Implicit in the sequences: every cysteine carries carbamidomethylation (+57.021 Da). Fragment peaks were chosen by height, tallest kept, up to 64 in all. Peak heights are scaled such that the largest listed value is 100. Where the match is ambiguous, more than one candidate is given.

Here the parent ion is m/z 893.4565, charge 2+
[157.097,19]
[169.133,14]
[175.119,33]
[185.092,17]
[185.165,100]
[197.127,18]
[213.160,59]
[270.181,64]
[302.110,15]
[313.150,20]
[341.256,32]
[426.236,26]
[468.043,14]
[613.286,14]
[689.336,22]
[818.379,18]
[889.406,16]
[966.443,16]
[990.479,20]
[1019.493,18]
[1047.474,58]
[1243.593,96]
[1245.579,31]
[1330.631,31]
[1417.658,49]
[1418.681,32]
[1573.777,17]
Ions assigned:
- 689.336: y5+
- 818.379: y6+ +E
- 889.406: y7+ +A
- 1047.474: y9+ +GT
- 1243.593: y11+ +PV
- 1330.631: y12+ +S
- 1417.658: y13+ +S
- 213.160: b2+ +LV
- 270.181: b3+ +G
- 185.165: a2+
- 157.097: int VG
- 169.133: int PV-CO
- 185.092: int SP
- 197.127: int PV
- 426.236: int PVGTA
Sequence: LVGVSSPVGTAELH[Oxidation]EM[Oxidation]K 70%; alternatively another sequence or form 30%
Neutral mass: 1784.898 Da

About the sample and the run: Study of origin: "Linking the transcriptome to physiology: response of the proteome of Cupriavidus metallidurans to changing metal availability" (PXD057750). The sample material stems from Cupriavidus metallidurans CH34. Recorded for this sample: medium: Tris-buffered mineral salt medium with sodium gluconate. The proteins had been digested by trypsin. Instrument: Orbitrap Exploris 480 (fragmentation by HCD).